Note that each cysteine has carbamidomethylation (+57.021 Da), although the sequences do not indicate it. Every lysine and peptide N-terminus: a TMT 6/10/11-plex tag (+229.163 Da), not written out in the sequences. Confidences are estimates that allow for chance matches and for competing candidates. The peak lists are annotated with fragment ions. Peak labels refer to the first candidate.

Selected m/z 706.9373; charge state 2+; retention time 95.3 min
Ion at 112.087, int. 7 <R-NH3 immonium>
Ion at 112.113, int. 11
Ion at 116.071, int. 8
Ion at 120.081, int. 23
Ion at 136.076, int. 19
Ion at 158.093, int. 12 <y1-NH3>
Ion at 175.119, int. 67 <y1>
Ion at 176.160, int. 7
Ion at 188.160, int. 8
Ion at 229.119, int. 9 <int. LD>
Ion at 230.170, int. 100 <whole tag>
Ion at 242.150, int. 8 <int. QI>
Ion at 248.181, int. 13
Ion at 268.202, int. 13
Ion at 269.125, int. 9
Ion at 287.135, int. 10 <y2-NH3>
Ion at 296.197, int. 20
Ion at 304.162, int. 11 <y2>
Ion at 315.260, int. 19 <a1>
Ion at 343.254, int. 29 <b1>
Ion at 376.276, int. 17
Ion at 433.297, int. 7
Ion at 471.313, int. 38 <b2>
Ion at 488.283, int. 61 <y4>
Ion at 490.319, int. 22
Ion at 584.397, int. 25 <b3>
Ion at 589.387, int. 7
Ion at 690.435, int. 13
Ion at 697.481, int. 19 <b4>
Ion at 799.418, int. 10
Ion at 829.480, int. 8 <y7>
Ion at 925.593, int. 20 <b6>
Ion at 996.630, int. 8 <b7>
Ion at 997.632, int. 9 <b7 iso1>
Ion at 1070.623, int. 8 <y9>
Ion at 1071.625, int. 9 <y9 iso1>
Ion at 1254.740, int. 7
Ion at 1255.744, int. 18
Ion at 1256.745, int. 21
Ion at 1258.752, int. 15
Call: LQIILDALER, almost certain
PTMs: only the fixed ones
Chemical formula: C61[13C]4H114N15[15N]O18
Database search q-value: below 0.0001
Source protein: Cold shock protein (Synpcc7942_1911, Q31LX8)
Location: 38-47
Neutral mass: 1411.860 Da
Residues the ladder does not order: L5-D6

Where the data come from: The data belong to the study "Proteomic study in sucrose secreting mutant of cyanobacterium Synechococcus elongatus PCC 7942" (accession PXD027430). Species of origin: Synechococcus elongatus PCC 7942 = FACHB-805. Experimental condition: strain: PCC 7942. The peptides result from digestion with trypsin. The instrument in this experiment was Q Exactive HF.